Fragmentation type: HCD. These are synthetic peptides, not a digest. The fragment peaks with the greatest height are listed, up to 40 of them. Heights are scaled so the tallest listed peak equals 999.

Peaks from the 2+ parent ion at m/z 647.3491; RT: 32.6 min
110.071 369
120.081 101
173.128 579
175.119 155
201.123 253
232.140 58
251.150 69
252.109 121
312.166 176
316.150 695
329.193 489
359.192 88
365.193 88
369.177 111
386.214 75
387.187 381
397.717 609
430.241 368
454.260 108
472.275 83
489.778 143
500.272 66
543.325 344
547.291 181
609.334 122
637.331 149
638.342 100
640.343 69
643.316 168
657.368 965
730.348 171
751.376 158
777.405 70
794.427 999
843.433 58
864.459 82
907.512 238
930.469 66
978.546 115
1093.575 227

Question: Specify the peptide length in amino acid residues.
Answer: 12 residues.

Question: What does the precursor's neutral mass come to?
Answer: (m/z − 1.00728) × 2 = 1292.684 Da.

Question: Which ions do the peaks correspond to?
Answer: Imm-H = 110.071, a2 = 173.128, y1 = 175.119, b2 = 201.123, y2 = 232.140, internal-LH = 251.150, internal-HN = 252.109, y3-NH3 = 312.166, b3 = 316.150, y3 = 329.193, a4 = 359.192, internal-LHN = 365.193, b4-H2O = 369.177, b4 = 387.187, y7++ = 397.717, y4 = 430.241, y8++ = 454.260, a5 = 472.275, y9++ = 489.778, b5 = 500.272, y5 = 543.325, y10++ = 547.291, a6 = 609.334, b6 = 637.331, prec-H2O++ = 638.342, y6-NH3 = 640.343, y6 = 657.368, b7 = 751.376, y7-NH3 = 777.405, y7 = 794.427, b8 = 864.459, y8 = 907.512, y9 = 978.546, y10 = 1093.575

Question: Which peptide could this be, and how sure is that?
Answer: SLDALHNITPGR
Probability correct: 99%
Alternative assignments: -

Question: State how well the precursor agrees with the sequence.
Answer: Calculated m/z 647.3491 implies an error of 0.0 ppm.

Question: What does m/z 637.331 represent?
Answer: m/z 637.331 represents b6, namely the first 6 residues (SLDALH), charge 1+.

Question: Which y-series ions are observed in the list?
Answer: y1, y2, y3, y4, y5, y6, y7, y8, y9 and y10.

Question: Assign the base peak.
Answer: The peak at m/z 794.427 comes from y7, that is, the last 7 residues (HNITPGR), charge 1+.